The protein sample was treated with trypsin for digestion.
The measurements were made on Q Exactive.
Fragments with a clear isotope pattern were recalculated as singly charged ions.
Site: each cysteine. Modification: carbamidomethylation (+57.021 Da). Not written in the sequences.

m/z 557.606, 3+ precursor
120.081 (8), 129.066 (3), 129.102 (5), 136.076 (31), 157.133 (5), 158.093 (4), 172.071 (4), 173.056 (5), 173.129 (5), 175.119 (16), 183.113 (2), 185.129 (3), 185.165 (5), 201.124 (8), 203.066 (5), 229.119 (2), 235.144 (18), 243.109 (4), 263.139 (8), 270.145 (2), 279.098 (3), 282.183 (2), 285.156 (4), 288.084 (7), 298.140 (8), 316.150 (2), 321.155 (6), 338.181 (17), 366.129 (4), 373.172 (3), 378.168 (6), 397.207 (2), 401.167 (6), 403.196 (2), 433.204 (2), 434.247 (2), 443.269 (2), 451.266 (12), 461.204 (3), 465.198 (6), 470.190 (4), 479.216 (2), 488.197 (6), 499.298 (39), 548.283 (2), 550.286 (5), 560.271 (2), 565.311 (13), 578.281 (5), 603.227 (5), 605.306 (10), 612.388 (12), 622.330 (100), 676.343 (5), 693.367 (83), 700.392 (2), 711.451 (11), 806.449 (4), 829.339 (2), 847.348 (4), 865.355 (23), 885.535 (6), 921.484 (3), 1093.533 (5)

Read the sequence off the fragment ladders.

Taking the precursor at m/z 557.606 with its charge of 3+, we get a neutral mass of 1669.796 Da.

y fragments, read from the C-terminus, starting with one water and one proton (19.018):
y1 175.119: +156.101 = R
y2 338.181: +163.062 = Y
y3 451.266: +113.085 = L/I
y4 565.311: +114.045 = N
y5 622.330: +57.019 = G
y6 693.367: +71.037 = A
y7 806.449: +113.082 = L/I
y8 921.484: +115.035 = D
y10 1093.533: +172.049 = a gap that fits D + G (order open)
MH+ - last y ion: 577.27 = residues not identified by this step

Reading the b ions from the N-terminus, with a proton (1.007) as the start:
b2 263.139: +262.132 = a gap that fits V + Y (order open)
b3 378.168: +115.029 = D
b4 465.198: +87.030 = S
b5 578.281: +113.083 = L/I
b ion 865.355: +287.074 = residues not identified by this step

Partial sequence: [262.132]DSL[172.049]DLAGNLYR. I and L are not distinguished.

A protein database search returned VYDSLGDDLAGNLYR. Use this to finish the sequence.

- VY: calculated 262.132, observed 262.132
- GD: calculated 172.048, observed 172.049
The whole peptide comes to 1669.795 Da, against 1669.796 measured.

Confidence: 99%
Marked peaks: 129.07 is internal AG, 136.08 is imm. Y, 157.13 is internal LA-CO, 158.09 is y1-NH3+, 172.07 is internal GN, 173.06 is internal GD, 173.13 is internal SL-CO, 175.12 is y1+, 183.11 is internal SL-H2O, 185.13 is internal LA, 201.12 is internal SL, 203.07 is internal DS, 229.12 is internal DL, 235.14 is a2+, 243.11 is internal AGN, 263.14 is b2+, 279.10 is internal YD, 285.16 is internal GNL, 288.08 is internal GDD, 298.14 is internal DSL-H2O, 316.15 is internal DSL, 321.16 is y2-NH3+, 338.18 is y2+, 366.13 is internal YDS, 373.17 is internal DSLG, 378.17 is b3+, 401.17 is internal LGDD, 451.27 is y3+, 465.20 is b4+, 479.22 is internal YDSL, 548.28 is y4-NH3+, 550.29 is a5+, 560.27 is b5-H2O+, 565.31 is y4+, 578.28 is b5+, 605.31 is y5-NH3+, 622.33 is y5+, 676.34 is y6-NH3+, 693.37 is y6+, 806.45 is y7+, 847.35 is b8-H2O+, 865.36 is b8+, 921.48 is y8+, 1093.53 is y10+